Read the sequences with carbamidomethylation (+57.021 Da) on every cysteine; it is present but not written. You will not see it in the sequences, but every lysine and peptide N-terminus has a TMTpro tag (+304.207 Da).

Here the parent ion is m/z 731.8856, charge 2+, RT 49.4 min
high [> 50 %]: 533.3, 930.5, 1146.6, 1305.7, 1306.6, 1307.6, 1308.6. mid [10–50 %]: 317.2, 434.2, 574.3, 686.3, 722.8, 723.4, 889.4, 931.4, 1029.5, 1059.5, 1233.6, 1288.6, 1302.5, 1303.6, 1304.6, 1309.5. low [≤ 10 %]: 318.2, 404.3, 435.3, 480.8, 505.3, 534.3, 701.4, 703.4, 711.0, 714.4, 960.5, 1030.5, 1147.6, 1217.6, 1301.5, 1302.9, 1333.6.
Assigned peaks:
930.5,y9
1146.6,b8
533.3,b2
434.2,b1
317.2,y3
1029.5,y10
574.3,y6
1288.6,b10
889.4,b5
722.8,parent-18^2
931.4,y9 13C
435.3,b1 13C
1030.5,y10 13C
1147.6,b8 13C
505.3,a2
701.4,a4
960.5,b6
534.3,b2 13C
1217.6,b9
Interpretation: EVPVCAADAAR
Probability: 99%
Other possibilities: none
PTMs: only the fixed ones
Elemental formula: C55[13C]7H104N16[15N]2O20S
Monoisotopic mass: 1461.7571 Da
Explained intensity: 54%
Bonds covered: 7 of 10
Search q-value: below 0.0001
Neutral mass: 1461.757 Da
Order taken from the database: P3-C5, A7-D8

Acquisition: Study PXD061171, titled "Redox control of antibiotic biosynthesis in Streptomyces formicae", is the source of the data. Source species: Streptomyces formicae. Recorded for this sample: material: whole-cell biomass; medium: SFM agar; time: 5 days growth. Protease: trypsin. Setup: Orbitrap Eclipse, CID. Fragment tolerance: 0.5 m/z.